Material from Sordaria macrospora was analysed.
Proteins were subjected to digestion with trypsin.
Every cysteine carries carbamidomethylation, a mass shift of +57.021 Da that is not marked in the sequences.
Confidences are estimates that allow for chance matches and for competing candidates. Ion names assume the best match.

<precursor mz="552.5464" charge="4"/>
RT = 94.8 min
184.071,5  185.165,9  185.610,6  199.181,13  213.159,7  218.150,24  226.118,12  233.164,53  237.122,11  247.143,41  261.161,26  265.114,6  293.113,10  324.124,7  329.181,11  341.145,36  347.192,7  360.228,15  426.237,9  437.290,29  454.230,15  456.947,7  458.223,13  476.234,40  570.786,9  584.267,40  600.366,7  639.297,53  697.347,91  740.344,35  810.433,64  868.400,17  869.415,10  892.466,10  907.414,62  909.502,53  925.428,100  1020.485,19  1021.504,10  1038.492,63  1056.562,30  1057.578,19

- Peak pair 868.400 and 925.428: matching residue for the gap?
  The residue matching the gap of 57.028 is glycine (G), residue mass 57.021.

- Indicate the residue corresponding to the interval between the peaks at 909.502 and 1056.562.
  The observed gap, 147.060, agrees with the residue mass of phenylalanine (F), 147.068.

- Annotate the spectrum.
  218.15 = y2 +AK, 347.19 = y3 +E, 476.23 = y4 +E, 639.30 = y5 +Y, 740.34 = y6 +T, 868.40 = y8 +GA, 925.43 = y9 +G, 584.27 = b5, 697.35 = b6 +I, 810.43 = b7 +I, 909.50 = b8 +V, 1056.56 = b9 +F, 329.18 = y3-H2O, 458.22 = y4-H2O, 907.41 = y9-H2O, 226.12 = b2-H2O, 892.47 = b8-NH3, 185.17 = IV-CO internal, 213.16 = IV internal, 233.16 = FI-CO internal, 247.14 = VF internal, 261.16 = FI internal, 293.11 = YE internal, 341.15 = PQD internal, 360.23 = IVF internal, 454.23 = PQDI internal

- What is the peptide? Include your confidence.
  DKPQDIIVFIIGGATYEEAK
Probability: 99%
Alternatives: nothing close

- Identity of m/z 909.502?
  That peak, m/z 909.502, is b8: the first 8 residues (DKPQDIIV), charge 1+.